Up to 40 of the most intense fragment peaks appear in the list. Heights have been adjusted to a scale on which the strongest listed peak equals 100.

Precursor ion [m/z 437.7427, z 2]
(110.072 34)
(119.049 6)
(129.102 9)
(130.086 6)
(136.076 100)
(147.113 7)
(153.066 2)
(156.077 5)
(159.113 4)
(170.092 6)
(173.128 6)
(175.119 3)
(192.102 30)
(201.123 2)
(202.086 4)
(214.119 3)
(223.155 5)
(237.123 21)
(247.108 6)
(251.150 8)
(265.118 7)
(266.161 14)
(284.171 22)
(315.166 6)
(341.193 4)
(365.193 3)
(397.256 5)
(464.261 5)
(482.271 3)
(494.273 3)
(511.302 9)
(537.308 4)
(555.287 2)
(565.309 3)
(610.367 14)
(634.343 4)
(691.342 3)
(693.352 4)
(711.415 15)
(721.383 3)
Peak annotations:
147.113 y1 +K
284.171 y2 +H
397.256 y3 +L
511.302 y4 +N
610.367 y5 +V
711.415 y6 +T
265.118 b2 +YT
129.102 y1-H2O
130.086 y1-NH3
266.161 y2-H2O
494.273 y4-NH3
247.108 b2-H2O
237.123 a2
173.128 int. TV-CO
201.123 int. TV
214.119 int. VN
223.155 int. LH-CO
251.150 int. LH
315.166 int. TVN
365.193 int. NLH
464.261 int. VNLH
110.072 imm. H
136.076 imm. Y
Suggested sequence: YTVNLHK
Certainty: very strong, 99%
Formula: C40H63N11O11; Monoisotopic mass: 873.4709 Da; Precursor mass error: -0.0 ppm; Cleavages seen: 6 of 6; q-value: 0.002; Observed mass: 873.471 Da; Order not shown by the fragments: none

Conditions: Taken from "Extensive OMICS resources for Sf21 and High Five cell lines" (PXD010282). The study covers Spodoptera frugiperda and Trichoplusia ni. Recorded for this sample: strain: Sf21; material: cells; extract: tryptic peptides, high pH reversed-phase prefractionated; method: MaxQuant Andromeda peak list, HCD FTMS. Digested with trypsin. The peak lists were processed by MaxQuant, which moves fragments of known charge to their 1+ m/z.